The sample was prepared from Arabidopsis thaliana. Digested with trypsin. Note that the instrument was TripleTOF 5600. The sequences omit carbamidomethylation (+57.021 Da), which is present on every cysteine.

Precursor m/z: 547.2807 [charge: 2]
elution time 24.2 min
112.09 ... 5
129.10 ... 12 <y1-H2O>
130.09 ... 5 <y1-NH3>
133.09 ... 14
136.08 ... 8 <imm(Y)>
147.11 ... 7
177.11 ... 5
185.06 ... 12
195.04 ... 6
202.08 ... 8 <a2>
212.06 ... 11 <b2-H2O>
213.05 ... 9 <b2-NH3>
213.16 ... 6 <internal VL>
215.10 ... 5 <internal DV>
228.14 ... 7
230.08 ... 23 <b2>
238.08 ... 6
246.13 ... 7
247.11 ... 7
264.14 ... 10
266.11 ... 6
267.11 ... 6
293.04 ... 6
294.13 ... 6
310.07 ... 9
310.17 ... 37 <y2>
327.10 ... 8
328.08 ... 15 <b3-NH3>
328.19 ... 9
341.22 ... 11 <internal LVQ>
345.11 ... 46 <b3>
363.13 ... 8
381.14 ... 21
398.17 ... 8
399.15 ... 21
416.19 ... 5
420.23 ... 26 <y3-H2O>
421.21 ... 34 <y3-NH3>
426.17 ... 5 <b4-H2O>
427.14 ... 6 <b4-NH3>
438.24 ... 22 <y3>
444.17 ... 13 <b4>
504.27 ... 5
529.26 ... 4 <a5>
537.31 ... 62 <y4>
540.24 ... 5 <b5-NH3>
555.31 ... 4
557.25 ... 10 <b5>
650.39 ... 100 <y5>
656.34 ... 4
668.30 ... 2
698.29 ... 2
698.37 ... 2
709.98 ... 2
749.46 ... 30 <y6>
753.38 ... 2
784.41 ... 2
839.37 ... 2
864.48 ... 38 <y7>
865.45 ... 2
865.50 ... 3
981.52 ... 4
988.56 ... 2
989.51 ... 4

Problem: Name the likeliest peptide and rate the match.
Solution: DNDVLVQYK (prob. 99%)